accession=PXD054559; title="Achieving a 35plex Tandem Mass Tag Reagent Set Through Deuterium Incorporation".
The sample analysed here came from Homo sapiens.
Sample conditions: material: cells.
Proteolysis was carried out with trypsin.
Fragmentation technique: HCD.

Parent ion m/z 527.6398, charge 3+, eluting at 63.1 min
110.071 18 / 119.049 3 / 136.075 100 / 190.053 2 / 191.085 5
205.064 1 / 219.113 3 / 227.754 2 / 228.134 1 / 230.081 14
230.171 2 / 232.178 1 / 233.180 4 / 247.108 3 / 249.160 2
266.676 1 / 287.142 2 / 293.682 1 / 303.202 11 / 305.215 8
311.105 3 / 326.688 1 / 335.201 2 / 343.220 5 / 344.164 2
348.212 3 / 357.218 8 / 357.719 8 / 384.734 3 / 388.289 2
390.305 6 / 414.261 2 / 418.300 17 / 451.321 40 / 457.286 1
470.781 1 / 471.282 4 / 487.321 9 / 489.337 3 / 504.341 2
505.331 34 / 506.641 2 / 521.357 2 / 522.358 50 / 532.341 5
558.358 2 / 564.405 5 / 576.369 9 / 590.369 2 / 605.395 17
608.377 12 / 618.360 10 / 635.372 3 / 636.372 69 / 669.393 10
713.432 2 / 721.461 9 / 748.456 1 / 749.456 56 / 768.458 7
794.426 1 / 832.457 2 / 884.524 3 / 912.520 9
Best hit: [+304.2071]-ISMLYM[+15.9949]AK[+304.2071]
ID confidence: 0.99
Lower-ranked matches: none found
Mods: a TMTpro tag on the N-terminus, oxidation on M6 and a TMTpro tag on K8; Elemental formula: C59[13C]14H123N11[15N]4O18S2; Monoisotopic mass: 1579.8963 Da; From protein: Shootin-1 (SHTN1, A0MZ66); Residues: 100-107; Species: Homo sapiens; Observed mass: 1579.898 Da
Fragment matches:
- y1, 451.321
- y2, 522.358
- y3, 669.393
- y3²⁺, 335.201
- y4, 832.457
- b1, 418.300
- b2, 505.331
- b3, 636.372
- b4, 749.456
- b5, 912.520
- y3-CH4SO, 605.395
- y3-CH4SO²⁺, 303.202
- y3-NH3²⁺, 326.688
- y4-CH4SO, 768.458
- b2-H2O, 487.321
- b3-H2O, 618.360
- a1, 390.305
- a3, 608.377
- a4, 721.461
- a5, 884.524
- internal YM[+15.9949], 311.105
- immonium Y, 136.075
- whole tag, 305.215